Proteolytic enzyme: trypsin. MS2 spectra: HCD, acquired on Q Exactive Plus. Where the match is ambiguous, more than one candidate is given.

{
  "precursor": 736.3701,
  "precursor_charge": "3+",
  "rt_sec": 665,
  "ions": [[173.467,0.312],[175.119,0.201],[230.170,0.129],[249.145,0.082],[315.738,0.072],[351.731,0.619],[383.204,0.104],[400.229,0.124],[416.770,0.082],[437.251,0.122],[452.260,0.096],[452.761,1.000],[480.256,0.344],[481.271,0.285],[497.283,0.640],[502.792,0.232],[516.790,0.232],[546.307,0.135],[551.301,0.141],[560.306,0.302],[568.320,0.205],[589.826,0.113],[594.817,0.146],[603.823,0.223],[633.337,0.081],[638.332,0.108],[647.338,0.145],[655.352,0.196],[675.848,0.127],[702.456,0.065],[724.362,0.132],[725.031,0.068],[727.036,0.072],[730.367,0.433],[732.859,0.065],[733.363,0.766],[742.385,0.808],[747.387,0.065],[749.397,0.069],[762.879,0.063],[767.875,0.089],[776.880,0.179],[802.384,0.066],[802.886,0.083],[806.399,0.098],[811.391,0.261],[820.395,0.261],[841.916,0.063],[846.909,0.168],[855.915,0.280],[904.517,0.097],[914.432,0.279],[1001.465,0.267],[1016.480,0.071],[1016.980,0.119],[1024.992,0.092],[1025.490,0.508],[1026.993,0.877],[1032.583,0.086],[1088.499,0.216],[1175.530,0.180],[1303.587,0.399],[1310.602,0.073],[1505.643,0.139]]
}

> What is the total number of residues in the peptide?
Length: 19 residues.

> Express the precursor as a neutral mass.
2206.088 Da = 3 × (m/z − 1.00728).

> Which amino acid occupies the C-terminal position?
That is arginine (R).

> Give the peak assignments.
175.119: y_1; 230.170: intact tag; 249.145: y_5(2+); 351.731: b_2(2+); 383.204: y_4-17; 400.229: y_4; 452.761: b_4(2+); 480.256: y_5-17; 481.271: b_5(2+); 497.283: y_5; 516.790: b_6(2+); 560.306: b_7(2+); 568.320: y_6; 594.817: b_8-18(2+); 603.823: b_8(2+); 638.332: y_7-17; 647.338: b_9(2+); 655.352: y_7; 675.848: b_10(2+); 702.456: b_2; 730.367: prec-18(3+); 733.363: b_11(2+); 742.385: y_8; 767.875: b_12-18(2+); 776.880: b_12(2+); 811.391: b_13-18(2+); 820.395: b_13(2+); 846.909: b_14-18(2+); 855.915: b_14(2+); 904.517: b_4; 914.432: y_10; 1001.465: y_11; 1032.583: b_6; 1088.499: y_12; 1175.530: y_13; 1303.587: y_15; 1505.643: y_17

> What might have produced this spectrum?
[TMT6plex]-K[TMT6plex]DSDGASSSGDSSAPPGAR [99%]

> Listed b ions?
b2, b4, b5, b6, b7, b8, b9, b10, b11, b12, b13 and b14.

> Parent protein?
Putative phosphatidylinositol transporter protein (CTHT_0017550, G0S2K5, Chaetomium thermophilum), residues 74 to 92.